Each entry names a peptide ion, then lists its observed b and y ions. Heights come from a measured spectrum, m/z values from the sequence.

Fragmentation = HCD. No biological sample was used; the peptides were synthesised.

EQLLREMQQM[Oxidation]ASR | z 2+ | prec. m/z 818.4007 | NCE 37
[175.119] 97 (y1)
[258.108] 100 (b2)
[262.151] 25 (y2)
[333.188] 32 (y3)
[371.193] 37 (b3)
[640.378] 25 (b5)
[753.879] 9 (y12++)
[900.461] 24 (b7)
[996.424] 11 (y8)
[1028.519] 42 (b8)
[1156.578] 25 (b9)

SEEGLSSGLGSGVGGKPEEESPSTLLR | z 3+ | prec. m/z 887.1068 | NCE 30
[175.119] 10 (y1)
[217.082] 62 (b2)
[288.203] 4 (y2)
[346.124] 13 (b3)
[403.146] 26 (b4)
[516.230] 12 (b5)
[589.367] 1 (y5)
[603.262] 5 (b6)
[629.320] 15 (y11++)
[686.420] 20 (y6)
[693.367] 4 (y12++)
[721.878] 5 (y13++)
[747.316] 4 (b8)
[750.389] 25 (y14++)
[773.452] 21 (y7)
[799.923] 5 (y15++)
[828.434] 17 (y16++)
[860.400] 2 (b9)
[871.950] 18 (y17++)
[900.460] 63 (y18++)
[902.494] 12 (y8)
[957.002] 17 (y19++)
[985.513] 48 (y20++)
[1029.029] 48 (y21++)
[1031.537] 12 (y9)
[1072.545] 100 (y22++)
[1129.087] 11 (y23++)
[1157.598] 27 (y24++)
[1160.579] 5 (y10)
[1222.119] 14 (y25++)
[1257.632] 87 (y11)
[1385.727] 4 (y12)
[1442.749] 4 (y13)
[1499.770] 10 (y14)

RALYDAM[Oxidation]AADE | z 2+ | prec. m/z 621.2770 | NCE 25
[148.060] 30 (y1)
[228.146] 1 (b2)
[263.087] 83 (y2)
[334.124] 12 (y3)
[341.230] 8 (b3)
[345.682] 7 (b6++)
[405.162] 14 (y4)
[419.200] 100 (b7++)
[454.718] 73 (b8++)
[490.237] 26 (b9++)
[504.293] 11 (b4)
[547.750] 13 (b10++)
[552.197] 4 (y5)
[619.320] 14 (b5)
[623.234] 2 (y6)
[690.357] 29 (b6)
[837.392] 61 (b7)
[908.429] 46 (b8)
[979.467] 69 (b9)
[1094.494] 27 (b10)

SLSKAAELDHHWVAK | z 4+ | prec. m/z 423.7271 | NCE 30
[147.113] 43 (y1)
[201.123] 33 (b2)
[218.150] 49 (y2)
[317.218] 13 (y3)
[320.682] 15 (y5++)
[389.211] 38 (y6++)
[446.725] 9 (y7++)
[468.918] 9 (y12+++)
[492.253] 9 (b13+++)
[497.928] 36 (y13+++)
[503.298] 28 (y4)
[535.623] 8 (y14+++)
[558.325] 3 (b6)
[567.788] 18 (y9++)
[595.302] 7 (b11++)
[603.307] 32 (y10++)
[638.825] 100 (y11++)
[640.357] 25 (y5)
[687.367] 4 (b7)
[702.873] 4 (y12++)
[777.415] 12 (y6)
[892.442] 10 (y7)
[1005.526] 5 (y8)
[1134.569] 3 (y9)

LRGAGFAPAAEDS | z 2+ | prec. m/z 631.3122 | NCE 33
[106.050] 17 (y1)
[221.077] 40 (y2)
[270.192] 4 (b2)
[337.193] 9 (b7++)
[350.119] 6 (y3)
[385.719] 38 (b8++)
[398.251] 3 (b4)
[421.157] 5 (y4)
[421.238] 21 (b9++)
[455.272] 3 (b5)
[456.756] 8 (b10++)
[492.194] 1 (y5)
[521.277] 1 (b11++)
[589.246] 24 (y6)
[602.341] 18 (b6)
[660.284] 3 (y7)
[673.378] 100 (b7)
[770.431] 2 (b8)
[841.468] 31 (b9)
[912.505] 25 (b10)
[1041.548] 17 (b11)
[1156.575] 2 (b12)

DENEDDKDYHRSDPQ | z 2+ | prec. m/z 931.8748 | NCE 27
[147.076] 3 (y1)
[244.129] 93 (y2)
[245.077] 4 (b2)
[359.120] 4 (b3)
[488.162] 4 (b4)
[573.270] 5 (y9++)
[602.289] 9 (y5)
[603.189] 4 (b5)
[630.784] 6 (y10++)
[688.297] 8 (y11++)
[709.284] 2 (b11++)
[718.216] 5 (b6)
[739.348] 9 (y6)
[752.819] 9 (y12++)
[809.840] 16 (y13++)
[810.314] 100 (b13++)
[846.311] 2 (b7)
[858.840] 7 (b14++)
[874.361] 21 (y14++)
[902.411] 16 (y7)
[961.338] 11 (b8)
[1017.438] 13 (y8)
[1124.401] 5 (b9)
[1145.533] 11 (y9)
[1260.560] 7 (y10)
[1261.460] 7 (b10)
[1375.587] 7 (y11)
[1417.562] 3 (b11)
[1504.594] 3 (b12)
[1619.620] 51 (b13)

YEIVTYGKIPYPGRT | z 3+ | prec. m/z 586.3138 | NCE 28
[215.624] 5 (y4++)
[293.113] 92 (b2)
[333.188] 2 (y3)
[345.682] 19 (y6++)
[402.224] 3 (y7++)
[406.197] 23 (b3)
[430.241] 45 (y4)
[466.272] 1 (y8++)
[477.750] 1 (b8++)
[494.782] 5 (y9++)
[505.266] 4 (b4)
[534.292] 2 (b9++)
[576.314] 11 (y10++)
[582.819] 2 (b10++)
[593.304] 7 (y5)
[606.313] 3 (b5)
[626.838] 39 (y11++)
[676.372] 45 (y12++)
[690.357] 100 (y6)
[732.914] 57 (y13++)
[769.377] 2 (b6)
[797.435] 11 (y14++)
[803.441] 12 (y7)
[826.398] 2 (b7)
[931.536] 2 (y8)
[954.493] 4 (b8)
[988.557] 4 (y9)
[1067.577] 6 (b9)
[1151.621] 2 (y10)
[1252.668] 2 (y11)

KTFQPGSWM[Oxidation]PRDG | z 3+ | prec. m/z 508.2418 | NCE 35
[222.614] 9 (y4++)
[230.150] 1 (b2)
[253.142] 2 (b4++)
[296.131] 1 (y5++)
[301.668] 2 (b5++)
[330.179] 1 (b6++)
[347.167] 3 (y3)
[377.218] 2 (b3)
[389.171] 3 (y6++)
[444.220] 100 (y4)
[505.277] 15 (b4)
[509.724] 10 (y9++)
[591.255] 29 (y5)
[659.351] 6 (b6)
[746.383] 8 (b7)
[777.335] 10 (y6)
[864.367] 7 (y7)
[921.388] 6 (y8)
[932.462] 6 (b8)
[1018.441] 2 (y9)

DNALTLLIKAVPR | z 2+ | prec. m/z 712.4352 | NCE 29
[175.119] 5 (y1)
[230.077] 35 (b2)
[272.172] 4 (y2)
[301.114] 85 (b3)
[414.198] 14 (b4)
[505.840] 6 (y9++)
[515.246] 22 (b5)
[562.382] 6 (y10++)
[570.372] 75 (y5)
[628.330] 18 (b6)
[654.922] 7 (y12++)
[683.456] 94 (y6)
[741.414] 12 (b7)
[796.540] 81 (y7)
[854.498] 5 (b8)
[909.624] 55 (y8)
[1010.672] 100 (y9)
[1123.756] 27 (y10)

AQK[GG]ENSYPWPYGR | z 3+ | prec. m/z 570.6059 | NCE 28
[175.119] 2 (y1)
[200.103] 7 (b2)
[246.632] 7 (y4++)
[339.672] 2 (y5++)
[386.683] 2 (b6++)
[388.198] 31 (y6++)
[395.204] 3 (y3)
[442.241] 3 (b3)
[468.215] 2 (b7++)
[469.730] 4 (y7++)
[492.257] 85 (y4)
[516.741] 2 (b8++)
[678.336] 16 (y5)
[685.326] 3 (b5)
[755.857] 5 (y11++)
[772.358] 13 (b6)
[775.389] 100 (y6)
[935.422] 12 (b7)
[938.452] 2 (y7)
[1218.554] 1 (b9)

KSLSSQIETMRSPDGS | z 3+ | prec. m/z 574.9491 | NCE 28
[106.050] 16 (y1)
[163.071] 10 (y2)
[216.134] 2 (b2)
[316.174] 7 (b6++)
[329.218] 4 (b3)
[372.716] 4 (b7++)
[375.151] 9 (y4)
[416.250] 4 (b4)
[425.690] 5 (y8++)
[437.237] 5 (b8++)
[462.183] 6 (y5)
[487.761] 4 (b9++)
[503.282] 6 (b5)
[618.284] 15 (y6)
[631.341] 100 (b6)
[674.848] 18 (b12++)
[744.425] 39 (b7)
[749.325] 19 (y7)
[780.888] 38 (b14++)
[809.399] 24 (b15++)
[850.372] 66 (y8)
[873.468] 11 (b8)
[974.515] 5 (b9)
[979.415] 33 (y9)
[1092.499] 3 (y10)